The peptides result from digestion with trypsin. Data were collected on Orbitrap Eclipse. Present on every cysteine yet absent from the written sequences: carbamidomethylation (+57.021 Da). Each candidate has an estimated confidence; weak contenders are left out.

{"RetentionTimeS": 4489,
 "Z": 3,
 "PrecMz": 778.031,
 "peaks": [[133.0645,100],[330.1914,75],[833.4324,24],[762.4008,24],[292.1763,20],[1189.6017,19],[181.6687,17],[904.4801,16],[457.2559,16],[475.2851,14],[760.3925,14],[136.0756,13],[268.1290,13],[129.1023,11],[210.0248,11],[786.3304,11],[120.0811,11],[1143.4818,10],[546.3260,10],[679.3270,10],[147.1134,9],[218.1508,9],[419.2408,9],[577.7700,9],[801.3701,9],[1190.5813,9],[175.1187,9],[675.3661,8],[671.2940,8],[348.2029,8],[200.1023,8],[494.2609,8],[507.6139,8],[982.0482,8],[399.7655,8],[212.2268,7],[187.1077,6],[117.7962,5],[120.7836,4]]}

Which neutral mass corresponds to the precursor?
From (m/z − 1.00728) × 3 we get 2331.071 Da.

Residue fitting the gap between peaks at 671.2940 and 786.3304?
The spacing comes out at 115.0364. That corresponds to aspartate (D), residue mass 115.0269.

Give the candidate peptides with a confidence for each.
AAGADADVDVEEPSTAASEATGVAK [99%]

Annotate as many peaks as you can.
129.1023 is y1-H2O; 147.1134 is y1; 200.1023 is b3; 218.1508 is y2; 475.2851 is y5; 494.2609 is y11-H2O²⁺; 546.3260 is y6; 671.2940 is b8; 675.3661 is y7; 762.4008 is y8; 786.3304 is b9; 833.4324 is y9; 904.4801 is y10; 1143.4818 is b12; 1189.6017 is y13

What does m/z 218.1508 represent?
The annotation at m/z 218.1508 is y2, which stands for the last 2 residues (AK), charge 1+.